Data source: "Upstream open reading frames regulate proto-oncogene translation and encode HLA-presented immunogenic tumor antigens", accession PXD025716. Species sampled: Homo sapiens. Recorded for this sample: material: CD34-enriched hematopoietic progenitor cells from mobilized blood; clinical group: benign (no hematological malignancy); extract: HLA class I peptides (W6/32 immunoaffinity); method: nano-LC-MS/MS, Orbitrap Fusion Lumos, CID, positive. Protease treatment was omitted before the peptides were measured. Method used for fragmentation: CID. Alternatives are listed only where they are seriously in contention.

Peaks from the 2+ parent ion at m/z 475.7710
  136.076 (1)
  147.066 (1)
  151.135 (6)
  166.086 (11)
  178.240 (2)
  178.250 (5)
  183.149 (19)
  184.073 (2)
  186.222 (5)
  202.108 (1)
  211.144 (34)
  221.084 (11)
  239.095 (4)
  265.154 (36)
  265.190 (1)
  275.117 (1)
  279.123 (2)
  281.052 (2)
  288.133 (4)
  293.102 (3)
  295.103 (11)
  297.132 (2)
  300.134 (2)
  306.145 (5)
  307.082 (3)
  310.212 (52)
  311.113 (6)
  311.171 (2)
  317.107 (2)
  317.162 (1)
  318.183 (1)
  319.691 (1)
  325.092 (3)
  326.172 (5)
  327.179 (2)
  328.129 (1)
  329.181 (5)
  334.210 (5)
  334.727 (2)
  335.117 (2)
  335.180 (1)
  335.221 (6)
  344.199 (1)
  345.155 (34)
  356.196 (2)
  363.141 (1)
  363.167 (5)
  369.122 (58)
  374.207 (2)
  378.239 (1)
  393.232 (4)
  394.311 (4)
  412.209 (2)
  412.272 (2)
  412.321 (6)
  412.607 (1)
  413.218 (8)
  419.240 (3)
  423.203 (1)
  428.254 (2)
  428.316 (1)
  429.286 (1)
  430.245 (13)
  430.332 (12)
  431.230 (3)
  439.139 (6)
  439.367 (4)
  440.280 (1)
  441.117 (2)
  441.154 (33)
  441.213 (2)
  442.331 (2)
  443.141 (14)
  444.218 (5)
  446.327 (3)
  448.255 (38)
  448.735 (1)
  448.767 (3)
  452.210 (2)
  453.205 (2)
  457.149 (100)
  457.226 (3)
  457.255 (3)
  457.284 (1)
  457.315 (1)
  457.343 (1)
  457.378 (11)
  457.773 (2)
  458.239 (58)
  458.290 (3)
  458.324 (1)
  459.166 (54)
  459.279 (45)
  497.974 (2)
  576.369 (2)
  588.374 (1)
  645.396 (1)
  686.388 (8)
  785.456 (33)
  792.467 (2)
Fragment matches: 166.086 y1+, 265.154 y2+, 378.239 y3+, 588.374 y5+, 645.396 y6+, 792.467 y7+, 306.145 b3+, 363.167 b4+, 686.388 b7+, 785.456 b8+, 457.284 y4-H2O+, 288.133 b3-H2O+, 345.155 b4-H2O+, 458.239 b5-H2O+, 310.212 int(PIV), 318.183 int(FGL)
Match: SAFGLPIVF, secure
Error: +0.2 ppm
Explained intensity: 28%
Bonds covered: 6 of 8
From protein: Leptin receptor overlapping transcript-like 1 (LEPROTL1, O95214)
Residues: 80-88
Organism: Homo sapiens
Precursor neutral mass: 949.527 Da
Residues whose order the peaks leave open: S1-A2, L5-P6